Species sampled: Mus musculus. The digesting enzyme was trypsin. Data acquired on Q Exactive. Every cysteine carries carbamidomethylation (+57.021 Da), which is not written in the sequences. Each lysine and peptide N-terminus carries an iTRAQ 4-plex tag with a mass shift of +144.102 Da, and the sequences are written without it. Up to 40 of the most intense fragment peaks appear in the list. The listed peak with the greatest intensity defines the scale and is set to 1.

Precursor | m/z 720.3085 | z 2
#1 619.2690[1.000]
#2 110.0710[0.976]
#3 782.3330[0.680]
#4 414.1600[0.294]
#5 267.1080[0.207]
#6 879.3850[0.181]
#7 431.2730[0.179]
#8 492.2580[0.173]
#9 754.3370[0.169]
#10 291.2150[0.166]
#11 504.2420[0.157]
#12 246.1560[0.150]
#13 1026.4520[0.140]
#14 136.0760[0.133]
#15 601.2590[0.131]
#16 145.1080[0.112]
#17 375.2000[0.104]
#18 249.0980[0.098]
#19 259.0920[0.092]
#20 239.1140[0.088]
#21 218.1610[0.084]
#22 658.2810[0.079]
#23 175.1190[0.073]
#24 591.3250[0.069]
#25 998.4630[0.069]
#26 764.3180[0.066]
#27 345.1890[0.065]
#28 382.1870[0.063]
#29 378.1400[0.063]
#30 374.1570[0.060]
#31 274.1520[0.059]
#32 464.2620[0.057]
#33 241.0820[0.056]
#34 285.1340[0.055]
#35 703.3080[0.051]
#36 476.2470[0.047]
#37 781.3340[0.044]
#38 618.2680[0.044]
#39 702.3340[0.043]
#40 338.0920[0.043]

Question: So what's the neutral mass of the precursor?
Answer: Neutral mass = 2 × (m/z − 1.00728) = 1438.602 Da.

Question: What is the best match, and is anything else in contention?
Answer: TEEDYPFHEE (99%)

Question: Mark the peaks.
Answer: [(110.07, "H immonium"), (136.08, "Y immonium"), (145.11, "tag ion"), (218.16, "a1"), (239.11, "HE-28 internal"), (246.16, "b1"), (249.10, "HE-18 internal"), (259.09, "y2-18"), (267.11, "HE internal"), (285.13, "FH internal"), (375.20, "b2"), (382.19, "PFH internal"), (414.16, "y3"), (476.25, "a3"), (504.24, "b3"), (601.26, "b4-18"), (619.27, "b4"), (658.28, "y5"), (754.34, "a5"), (764.32, "b5-18"), (782.33, "b5"), (879.39, "b6"), (998.46, "a7"), (1026.45, "b7")]

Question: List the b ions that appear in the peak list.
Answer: b1, b2, b3, b4, b5, b6 and b7.